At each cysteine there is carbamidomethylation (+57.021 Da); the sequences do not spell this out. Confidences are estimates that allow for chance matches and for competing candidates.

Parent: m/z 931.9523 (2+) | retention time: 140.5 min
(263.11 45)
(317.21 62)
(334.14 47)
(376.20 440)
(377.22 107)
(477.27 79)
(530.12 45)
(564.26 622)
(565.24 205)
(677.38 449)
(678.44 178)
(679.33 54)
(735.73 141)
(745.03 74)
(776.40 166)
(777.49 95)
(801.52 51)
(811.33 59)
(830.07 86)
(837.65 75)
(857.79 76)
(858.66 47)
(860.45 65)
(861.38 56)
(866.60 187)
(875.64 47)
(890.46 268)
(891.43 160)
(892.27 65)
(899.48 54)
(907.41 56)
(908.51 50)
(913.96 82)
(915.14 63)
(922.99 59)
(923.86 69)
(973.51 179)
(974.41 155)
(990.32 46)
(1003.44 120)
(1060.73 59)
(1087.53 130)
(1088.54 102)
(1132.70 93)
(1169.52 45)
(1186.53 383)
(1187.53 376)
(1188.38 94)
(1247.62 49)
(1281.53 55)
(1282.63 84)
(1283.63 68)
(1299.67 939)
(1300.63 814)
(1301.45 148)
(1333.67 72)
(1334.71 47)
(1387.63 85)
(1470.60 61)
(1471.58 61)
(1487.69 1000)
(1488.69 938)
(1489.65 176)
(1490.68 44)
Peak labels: y3 (317.21), y4 (477.27), y5 (564.26), y6 (677.38), y7 (776.40), y8 (890.46), y9 (1003.44), y12 (1333.67), y14 (1487.69), b2 (263.11), b3 (376.20), b8 (860.45), b9 (973.51), b10 (1087.53), b11 (1186.53), b12 (1299.67), b11-17 (1169.52), b12-18 (1281.53), b12-17 (1282.63), prec-18(2+) (922.99), b3 isotope (377.22), y5 isotope (565.24), y6 isotope (678.44), y7 isotope (777.49), y8 isotope (891.43), b10 isotope (1088.54), b12-17 isotope (1283.63), b12 isotope (1300.63), y12 isotope (1334.71), y14 isotope (1488.69)
Call: DFIPGSDQLNVISCQGL, secure, 99%
PTMs: only the fixed ones
Formula: C80H127N21O28S
Calculated monoisotopic mass: 1861.8880 Da
Share of listed intensity explained: 73%
Bonds covered: 10 of 16
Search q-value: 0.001
From protein: Collagen alpha-1(VI) chain (COL6A1, P12109)
Protein's organism: Homo sapiens

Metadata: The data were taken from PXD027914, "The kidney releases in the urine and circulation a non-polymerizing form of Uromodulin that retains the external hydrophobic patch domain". organism=Homo sapiens. Conditions of this sample: method: Orbitrap Fusion Lumos, chymotrypsin digest, CID. Proteolytic enzyme: chymotrypsin. Which fragmentation method? CID. MS2 resolution: low (0.5 m/z tolerance).